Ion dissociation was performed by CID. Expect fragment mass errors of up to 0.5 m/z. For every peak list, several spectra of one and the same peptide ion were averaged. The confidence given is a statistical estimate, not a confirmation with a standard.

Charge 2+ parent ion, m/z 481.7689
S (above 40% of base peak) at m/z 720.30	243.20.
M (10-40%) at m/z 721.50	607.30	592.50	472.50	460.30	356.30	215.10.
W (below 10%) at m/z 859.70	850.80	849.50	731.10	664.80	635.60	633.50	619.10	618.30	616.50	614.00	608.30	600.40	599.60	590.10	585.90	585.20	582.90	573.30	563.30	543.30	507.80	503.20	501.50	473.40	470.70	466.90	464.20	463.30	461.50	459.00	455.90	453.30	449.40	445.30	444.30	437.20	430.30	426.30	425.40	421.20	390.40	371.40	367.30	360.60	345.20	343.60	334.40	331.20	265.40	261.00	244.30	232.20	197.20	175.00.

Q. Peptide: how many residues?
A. It has 8 residues.

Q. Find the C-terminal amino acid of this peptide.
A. R (arginine).

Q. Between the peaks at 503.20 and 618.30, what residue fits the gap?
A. The spacing comes out at 115.10. That corresponds to aspartate (D), residue mass 115.03.

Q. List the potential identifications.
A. IELFDLGR
Estimated probability: 85%
Other candidates: LELFDLGR - 15%
I/L variants: identical fragment masses.

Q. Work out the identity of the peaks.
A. y1 175.00, a2 or y2-17 215.10, y2 232.20, b2 243.20, y3 345.20, b3 356.30, y4 460.30, p-18^2 472.50, b4 503.20, b5-18 600.40, y5 607.30, y5 iso1 608.30, b5 618.30, y6 720.30, y7 849.50

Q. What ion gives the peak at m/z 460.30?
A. Peak m/z 460.30 -> y4: the last 4 residues (DLGR), charge 1+.